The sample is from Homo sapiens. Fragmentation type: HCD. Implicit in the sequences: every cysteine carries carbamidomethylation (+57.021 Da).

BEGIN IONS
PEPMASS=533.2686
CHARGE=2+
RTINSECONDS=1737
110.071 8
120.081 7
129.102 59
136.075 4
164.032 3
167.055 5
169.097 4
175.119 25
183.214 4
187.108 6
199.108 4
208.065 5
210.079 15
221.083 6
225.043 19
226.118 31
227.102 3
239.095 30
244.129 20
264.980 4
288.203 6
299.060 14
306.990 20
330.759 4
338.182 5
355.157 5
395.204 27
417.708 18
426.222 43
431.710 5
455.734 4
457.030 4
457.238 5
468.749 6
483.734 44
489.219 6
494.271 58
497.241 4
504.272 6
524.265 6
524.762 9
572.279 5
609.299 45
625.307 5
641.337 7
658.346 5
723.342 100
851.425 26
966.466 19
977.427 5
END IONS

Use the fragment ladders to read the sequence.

The neutral mass is 1064.523 Da for the 2+ precursor at m/z 533.2686.

Beginning at water plus a proton (19.018), read the y ions from the C-terminus:
y1 175.119: +156.101 = R
y2 338.182: +163.063 = Y
y3 395.204: +57.022 = G
y4 494.271: +99.067 = V
y5 609.299: +115.028 = D
y6 723.342: +114.043 = N
y8 966.466: +243.124 = possibly D + K, or R + S (order not shown)
MH+ - last y ion: 99.06 = V

Together the steps give V{243.124}NDVGYR, with each open stretch written as its mass.

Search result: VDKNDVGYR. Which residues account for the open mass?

The gap of 243.124 is DK, calculated 243.122.
Its calculated mass is 1064.525 Da, and the precursor gives 1064.523.

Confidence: confident, 99%
Peak assignments: {"136.08": "imm. Y", "175.12": "y1", "187.11": "a2", "244.13": "internal DK", "338.18": "y2", "395.20": "y3", "417.71": "y7-NH3++", "426.22": "y7++", "457.24": "b4", "483.73": "y8++", "494.27": "y4", "524.27": "precursor-H2O++", "609.30": "y5", "723.34": "y6", "966.47": "y8"}